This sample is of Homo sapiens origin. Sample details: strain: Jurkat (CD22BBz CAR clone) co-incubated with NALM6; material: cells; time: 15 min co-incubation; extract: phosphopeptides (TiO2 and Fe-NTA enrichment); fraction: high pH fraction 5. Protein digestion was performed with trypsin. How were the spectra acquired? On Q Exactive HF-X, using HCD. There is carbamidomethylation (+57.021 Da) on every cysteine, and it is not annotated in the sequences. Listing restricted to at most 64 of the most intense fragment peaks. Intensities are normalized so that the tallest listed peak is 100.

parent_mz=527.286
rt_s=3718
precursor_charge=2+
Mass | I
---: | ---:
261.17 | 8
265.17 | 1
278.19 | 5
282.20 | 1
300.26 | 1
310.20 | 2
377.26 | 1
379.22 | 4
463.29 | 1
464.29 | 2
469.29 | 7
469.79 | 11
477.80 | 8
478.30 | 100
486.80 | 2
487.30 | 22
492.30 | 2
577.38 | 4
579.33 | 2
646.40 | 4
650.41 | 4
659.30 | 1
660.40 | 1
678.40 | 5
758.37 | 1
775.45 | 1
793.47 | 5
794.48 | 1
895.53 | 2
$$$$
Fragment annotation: 278.19 [y2 +PR(+6.02)], 377.26 [y3 +V], 464.29 [y4 +S], 577.38 [y5 +L], 310.20 [b2 +R(+6.02)F], 261.17 [y2-NH3], 646.40 [y6-H3PO4], 793.47 [y7-H3PO4], 379.22 [b3-H3PO4], 492.30 [b4-H3PO4], 579.33 [b5-H3PO4], 659.30 [b5-H2O], 678.40 [b6-H3PO4], 758.37 [b6-H2O], 775.45 [b7-H3PO4], 282.20 [a2], 478.30 [parent-H3PO4++]
Top candidate: R(+6.02)FS(+79.97)LSVPR(+6.02) (confident)
PTMs: a heavy SILAC label on R1, phosphorylation on S3 and a heavy SILAC label on R8; Molecular formula: C31[13C]12H73N14O14P; Calculated monoisotopic mass: 1052.5571 Da; Matched intensity: 71%; Bonds covered: 5 of 7; Protein match: Cyclin-dependent kinase 18 (CDK18, Q07002); Taxon: Homo sapiens; Measured neutral mass: 1052.557 Da; Stretches of unproven order: R1-F2, P7-R8